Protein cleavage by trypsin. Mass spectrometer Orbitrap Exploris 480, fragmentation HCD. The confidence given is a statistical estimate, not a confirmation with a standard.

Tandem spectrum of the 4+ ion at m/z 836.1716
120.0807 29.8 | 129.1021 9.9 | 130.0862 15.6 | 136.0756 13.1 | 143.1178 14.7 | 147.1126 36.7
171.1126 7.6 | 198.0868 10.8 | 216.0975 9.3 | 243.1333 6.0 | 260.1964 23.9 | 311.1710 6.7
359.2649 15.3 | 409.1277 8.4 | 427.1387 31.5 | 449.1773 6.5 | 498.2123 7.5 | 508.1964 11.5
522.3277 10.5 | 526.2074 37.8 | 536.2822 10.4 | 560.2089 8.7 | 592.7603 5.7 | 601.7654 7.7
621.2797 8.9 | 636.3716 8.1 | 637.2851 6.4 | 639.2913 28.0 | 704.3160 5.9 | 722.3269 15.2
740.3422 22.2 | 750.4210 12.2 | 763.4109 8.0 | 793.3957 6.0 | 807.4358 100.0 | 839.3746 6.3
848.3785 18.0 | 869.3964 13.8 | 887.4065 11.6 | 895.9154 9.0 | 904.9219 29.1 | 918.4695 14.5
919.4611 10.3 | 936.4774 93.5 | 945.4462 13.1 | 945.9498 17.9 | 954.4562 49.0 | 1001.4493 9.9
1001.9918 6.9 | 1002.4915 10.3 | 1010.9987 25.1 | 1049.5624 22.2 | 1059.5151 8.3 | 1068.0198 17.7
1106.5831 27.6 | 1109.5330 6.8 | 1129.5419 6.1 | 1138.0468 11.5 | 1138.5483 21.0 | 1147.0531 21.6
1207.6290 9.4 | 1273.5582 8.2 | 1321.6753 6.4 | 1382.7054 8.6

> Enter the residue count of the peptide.
Its length is 31 residues.

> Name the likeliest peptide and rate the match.
EC[Carbamidomethyl]HVLTFNSGGAVADHLVLNTGLEGNNYVIK
Match probability: 0.99

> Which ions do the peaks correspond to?
120.0807: imm F
129.1021: y1-H2O
130.0862: y1-NH3
136.0756: imm Y
143.1178: int AV-CO
147.1126: y1
171.1126: int AV
198.0868: int NT-H2O
216.0975: int NT
243.1333: int LE
260.1964: y2
359.2649: y3
409.1277: b3-H2O
427.1387: b3
449.1773: int GNNY
498.2123: a4
508.1964: b4-H2O
522.3277: y4
526.2074: b4
592.7603: b11-H2O^2+
601.7654: b11^2+
621.2797: b5-H2O
636.3716: y5
637.2851: b12^2+
639.2913: b5
740.3422: b6
750.4210: y6
807.4358: y7
839.3746: b16-H2O^2+
848.3785: b16^2+
869.3964: b7-H2O
887.4065: b7
895.9154: b17-H2O^2+
904.9219: b17^2+
918.4695: y8-H2O
936.4774: y8
945.4462: b18-H2O^2+
945.9498: b18-NH3^2+
954.4562: b18^2+
1001.4493: b8
1001.9918: b19-H2O^2+
1002.4915: b19-NH3^2+
1010.9987: b19^2+
1049.5624: y9
1059.5151: b20-NH3^2+
1068.0198: b20^2+
1106.5831: y10
1109.5330: b21-H2O^2+
1138.0468: b22-H2O^2+
1138.5483: b22-NH3^2+
1147.0531: b22^2+
1207.6290: y11
1273.5582: b12
1321.6753: y12

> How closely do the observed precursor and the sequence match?
Against the calculated m/z of 836.1700, the error is +1.9 ppm.

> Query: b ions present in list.
b3, b4, b5, b6, b7, b8, b11, b12, b16, b17, b18, b19, b20 and b22.

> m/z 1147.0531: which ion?
m/z 1147.0531: b22^2+, the first 22 residues (ECHVLTFNSGGAVADHLVLNTG), charge 2+.